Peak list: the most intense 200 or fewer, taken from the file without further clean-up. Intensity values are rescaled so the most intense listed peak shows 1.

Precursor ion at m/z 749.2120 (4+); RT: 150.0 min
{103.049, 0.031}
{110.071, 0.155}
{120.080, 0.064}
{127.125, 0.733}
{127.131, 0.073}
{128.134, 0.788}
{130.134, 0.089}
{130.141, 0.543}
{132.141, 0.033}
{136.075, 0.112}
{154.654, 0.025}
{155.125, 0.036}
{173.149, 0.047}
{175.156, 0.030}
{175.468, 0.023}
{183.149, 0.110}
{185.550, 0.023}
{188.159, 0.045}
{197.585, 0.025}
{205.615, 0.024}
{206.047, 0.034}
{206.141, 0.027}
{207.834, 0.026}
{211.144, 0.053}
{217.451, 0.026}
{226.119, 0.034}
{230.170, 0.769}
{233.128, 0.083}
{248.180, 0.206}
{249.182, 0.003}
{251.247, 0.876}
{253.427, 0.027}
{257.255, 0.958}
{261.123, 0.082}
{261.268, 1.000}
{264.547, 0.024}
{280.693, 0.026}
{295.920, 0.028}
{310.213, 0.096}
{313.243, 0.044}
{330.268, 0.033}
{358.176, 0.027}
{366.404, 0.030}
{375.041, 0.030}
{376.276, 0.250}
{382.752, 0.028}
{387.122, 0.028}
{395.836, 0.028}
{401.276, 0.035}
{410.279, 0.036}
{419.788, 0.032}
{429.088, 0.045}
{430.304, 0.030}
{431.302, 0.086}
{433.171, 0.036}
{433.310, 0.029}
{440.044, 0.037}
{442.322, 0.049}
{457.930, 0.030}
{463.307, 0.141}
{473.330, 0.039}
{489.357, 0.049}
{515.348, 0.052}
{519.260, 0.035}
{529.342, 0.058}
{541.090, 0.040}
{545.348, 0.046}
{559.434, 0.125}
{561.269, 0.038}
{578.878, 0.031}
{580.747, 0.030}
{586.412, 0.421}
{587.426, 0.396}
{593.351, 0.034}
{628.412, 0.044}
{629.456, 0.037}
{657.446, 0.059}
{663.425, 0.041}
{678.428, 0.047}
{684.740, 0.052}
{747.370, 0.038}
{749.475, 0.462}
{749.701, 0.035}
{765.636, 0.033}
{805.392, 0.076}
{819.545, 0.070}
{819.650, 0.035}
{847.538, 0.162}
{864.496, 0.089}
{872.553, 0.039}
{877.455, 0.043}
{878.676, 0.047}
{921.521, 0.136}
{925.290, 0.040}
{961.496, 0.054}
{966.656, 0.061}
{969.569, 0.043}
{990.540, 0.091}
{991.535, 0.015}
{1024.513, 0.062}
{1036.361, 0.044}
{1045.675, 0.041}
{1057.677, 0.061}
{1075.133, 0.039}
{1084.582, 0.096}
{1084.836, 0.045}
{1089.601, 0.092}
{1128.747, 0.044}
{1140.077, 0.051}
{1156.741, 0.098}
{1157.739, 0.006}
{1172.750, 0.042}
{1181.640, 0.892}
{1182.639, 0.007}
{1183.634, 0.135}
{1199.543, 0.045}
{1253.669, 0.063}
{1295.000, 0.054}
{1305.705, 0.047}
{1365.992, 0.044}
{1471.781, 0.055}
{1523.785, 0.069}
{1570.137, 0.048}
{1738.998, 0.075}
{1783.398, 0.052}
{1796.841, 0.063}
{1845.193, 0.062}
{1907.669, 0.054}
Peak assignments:
* 376.276 = y1
* 489.357 = y2
* 586.412 = y3
* 864.496 = y5
* 921.521 = y6
* 1084.582 = y7
* 1181.640 = y8
* 1738.998 = y11
* 587.426 = b1
* 847.538 = b3
* 1057.677 = b5
* 529.342 = b5 2+
* 1156.741 = b6
* 578.878 = b6 2+
* 628.412 = b7 2+
* 559.434 = a1
* 819.545 = a3
* 1128.747 = a6
* 310.213 = int PIV
* 358.176 = int PYP
* 433.171 = int PYGD
* 657.446 = int VLSK(tmt)
* 136.075 = imm(Y)
* 230.170 = whole tag
* 127.125 = reporter
* 127.131 = reporter
* 128.134 = reporter
* 130.134 = reporter
* 130.141 = reporter
* 1157.739 = b6 isotope
* 1182.639 = y8 isotope
Candidate: (tmt)-K(tmt)PYPIVVLSK(tmt)PYGDYPLK(tmt)
Certainty: 0.99
Mass error: +0.4 ppm; Explained intensity: 45%; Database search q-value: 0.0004; Protein match: Neural cell adhesion molecule (MGAL_10B029499, A0A8B6EE91); Location: 607-624; Organism: Mytilus galloprovincialis; Precursor neutral mass: 2992.819 Da; Order taken from the database: P2-Y3, P4-I5, L8-K10, D14-Y15

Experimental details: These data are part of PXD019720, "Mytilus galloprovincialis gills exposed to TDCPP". Species of origin: Mytilus galloprovincialis. Sample conditions: run type: fraction series; material: gills; mixed conditions: control, solvent control (acetone) and TDCPP 10 µg/L at 7 and 28 days; extract: high pH reversed-phase peptide fraction; fraction: fraction 8. Peptides were generated by digestion with trypsin. Measured on LTQ Orbitrap Elite.